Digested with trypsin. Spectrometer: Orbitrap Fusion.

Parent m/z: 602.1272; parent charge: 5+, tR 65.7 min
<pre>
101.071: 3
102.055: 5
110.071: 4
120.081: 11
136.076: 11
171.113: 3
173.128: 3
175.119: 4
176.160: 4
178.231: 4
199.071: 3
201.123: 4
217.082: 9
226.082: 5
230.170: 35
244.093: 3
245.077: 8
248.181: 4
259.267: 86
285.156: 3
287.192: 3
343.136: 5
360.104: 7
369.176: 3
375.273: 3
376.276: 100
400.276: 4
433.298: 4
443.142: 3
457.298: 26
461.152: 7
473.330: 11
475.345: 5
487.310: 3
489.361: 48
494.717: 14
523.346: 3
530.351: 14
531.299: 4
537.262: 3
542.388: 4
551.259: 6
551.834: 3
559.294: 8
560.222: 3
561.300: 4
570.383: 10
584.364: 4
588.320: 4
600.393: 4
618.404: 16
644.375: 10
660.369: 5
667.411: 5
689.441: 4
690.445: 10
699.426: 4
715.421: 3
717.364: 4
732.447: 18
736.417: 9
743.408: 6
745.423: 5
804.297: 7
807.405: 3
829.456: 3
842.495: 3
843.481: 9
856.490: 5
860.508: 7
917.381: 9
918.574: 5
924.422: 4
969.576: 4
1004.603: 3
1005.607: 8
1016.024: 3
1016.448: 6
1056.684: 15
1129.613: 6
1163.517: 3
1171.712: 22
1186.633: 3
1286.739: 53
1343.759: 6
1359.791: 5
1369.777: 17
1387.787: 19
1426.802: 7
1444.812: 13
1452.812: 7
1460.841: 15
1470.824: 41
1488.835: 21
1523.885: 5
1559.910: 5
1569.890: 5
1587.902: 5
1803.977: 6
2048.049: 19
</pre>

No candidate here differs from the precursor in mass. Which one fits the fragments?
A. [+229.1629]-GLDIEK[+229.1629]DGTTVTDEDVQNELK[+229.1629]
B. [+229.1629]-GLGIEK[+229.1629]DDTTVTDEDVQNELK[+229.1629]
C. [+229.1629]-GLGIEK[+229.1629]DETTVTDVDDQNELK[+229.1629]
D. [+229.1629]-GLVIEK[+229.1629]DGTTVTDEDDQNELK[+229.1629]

B

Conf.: firm, 99%
Annotated peaks: Q immonium = 101.071; E immonium = 102.055; int. LG = 171.113; int. TV-CO = 173.128; int. DT-H2O = 199.071; int. TV = 201.123; int. DT = 217.082; int. NE-H2O = 226.082; cleaved tag = 230.170; int. NE = 244.093; int. DE = 245.077; b1 = 287.192; int. DED = 360.104; y1 = 376.276; b2 = 400.276; b3 = 457.298; int. TDED = 461.152; int. EK[+229.1629] = 487.310; y2 = 489.361; a4 = 542.388; b4 = 570.383; int. K[+229.1629]DD = 588.320; y3-H2O = 600.393; y3 = 618.404; b5 = 699.426; y4-NH3 = 715.421; int. EK[+229.1629]DD = 717.364; y4 = 732.447; y5-H2O = 842.495; y5-NH3 = 843.481; y5 = 860.508; b15-NH3^2+ = 1016.024; b6 = 1056.684; b7 = 1171.712; b8 = 1286.739; a9 = 1359.791; b9-H2O = 1369.777; b9 = 1387.787; a10 = 1460.841; b10-H2O = 1470.824; b10 = 1488.835; a11 = 1559.910; b11-H2O = 1569.890; b11 = 1587.902; b13 = 1803.977; b15 = 2048.049